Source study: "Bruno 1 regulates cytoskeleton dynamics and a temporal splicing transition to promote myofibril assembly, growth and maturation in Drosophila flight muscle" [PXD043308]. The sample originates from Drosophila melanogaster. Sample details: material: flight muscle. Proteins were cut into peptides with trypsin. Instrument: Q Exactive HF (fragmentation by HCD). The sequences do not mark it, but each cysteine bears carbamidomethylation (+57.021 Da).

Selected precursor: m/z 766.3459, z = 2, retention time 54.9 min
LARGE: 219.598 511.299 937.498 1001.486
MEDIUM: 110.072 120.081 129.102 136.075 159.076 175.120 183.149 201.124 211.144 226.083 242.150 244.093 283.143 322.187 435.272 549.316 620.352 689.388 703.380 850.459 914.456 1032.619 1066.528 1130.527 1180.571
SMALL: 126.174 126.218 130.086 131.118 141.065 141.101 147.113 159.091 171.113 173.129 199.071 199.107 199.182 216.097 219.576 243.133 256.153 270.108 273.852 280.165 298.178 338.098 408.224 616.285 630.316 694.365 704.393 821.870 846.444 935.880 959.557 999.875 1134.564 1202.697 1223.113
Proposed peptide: ASENESFM(+15.99)ANIFR, 99%
Modified residues: oxidation on M8; Calculated monoisotopic mass: 1530.6773 Da; Backbone bonds with an ion: 9 of 12; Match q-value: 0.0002; Residues whose order the peaks leave open: A1-S2, E3-N4, F7-M8
Peaks accounted for: immonium F 120.081, b2-H2O 141.065, b2 159.076, y1 175.120, b3-H2O 270.108, y2 322.187, y3 435.272, y4 549.316, y5 620.352, y7-CH4SO 850.459, y7 914.456, y8 1001.486, y9-CH4SO 1066.528, y9 1130.527, y10-CH4SO 1180.571